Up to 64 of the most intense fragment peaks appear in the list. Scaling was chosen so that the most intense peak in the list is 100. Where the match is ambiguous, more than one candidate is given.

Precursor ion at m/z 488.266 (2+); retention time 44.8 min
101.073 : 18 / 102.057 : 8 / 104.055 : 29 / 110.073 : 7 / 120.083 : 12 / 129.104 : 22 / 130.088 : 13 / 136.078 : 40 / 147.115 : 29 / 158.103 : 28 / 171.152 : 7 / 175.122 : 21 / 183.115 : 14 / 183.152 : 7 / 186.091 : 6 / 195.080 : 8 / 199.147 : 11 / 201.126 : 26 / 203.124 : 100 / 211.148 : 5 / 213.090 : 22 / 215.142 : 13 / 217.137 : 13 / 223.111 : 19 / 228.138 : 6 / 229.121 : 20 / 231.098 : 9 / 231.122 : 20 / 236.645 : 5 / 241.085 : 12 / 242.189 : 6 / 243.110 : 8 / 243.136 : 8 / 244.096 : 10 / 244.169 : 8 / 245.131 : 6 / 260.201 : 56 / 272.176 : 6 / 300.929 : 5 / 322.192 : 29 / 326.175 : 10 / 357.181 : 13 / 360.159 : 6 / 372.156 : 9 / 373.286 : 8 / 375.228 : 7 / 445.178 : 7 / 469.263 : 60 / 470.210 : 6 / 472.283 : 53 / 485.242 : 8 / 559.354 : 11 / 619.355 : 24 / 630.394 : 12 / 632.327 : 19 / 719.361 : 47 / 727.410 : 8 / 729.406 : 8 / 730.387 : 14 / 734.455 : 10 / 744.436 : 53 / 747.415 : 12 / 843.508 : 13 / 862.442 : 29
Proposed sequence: LDQFPDLK
Certainty: good, 90%
Mods: none | Backbone bonds with an ion: 7 of 7 | Measured neutral mass: 974.517 Da | Order not fixed by the main ion series: none
Peaks accounted for: 260.201 -> y2, 472.283 -> y4, 862.442 -> y7, 147.115 -> y1, 201.126 -> a2, 619.355 -> y5, 129.104 -> y1-H2O, 229.121 -> b2, 101.073 -> imm(Q), 730.387 -> y6-NH3, 357.181 -> b3, 130.088 -> y1-NH3, 747.415 -> y6, 120.083 -> imm(F), 326.175 -> int. PDL, 729.406 -> y6-H2O, 375.228 -> y3, 360.159 -> int. FPD, 242.189 -> y2-H2O, 236.645 -> y4++
Likely also present: MVNAGELLK, charge 2, m/z 487.78; its peaks: 231.122 -> b2, 373.286 -> y3, 559.354 -> y5, 630.394 -> y6, 744.436 -> y7, 843.508 -> y8

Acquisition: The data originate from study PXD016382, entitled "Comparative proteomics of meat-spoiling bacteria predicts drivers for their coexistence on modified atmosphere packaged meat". Sample details: material: bacterial cells; medium: meat simulation medium; time: exponential growth phase. Digested with trypsin. Run on Q Exactive HF-X, fragmented with HCD.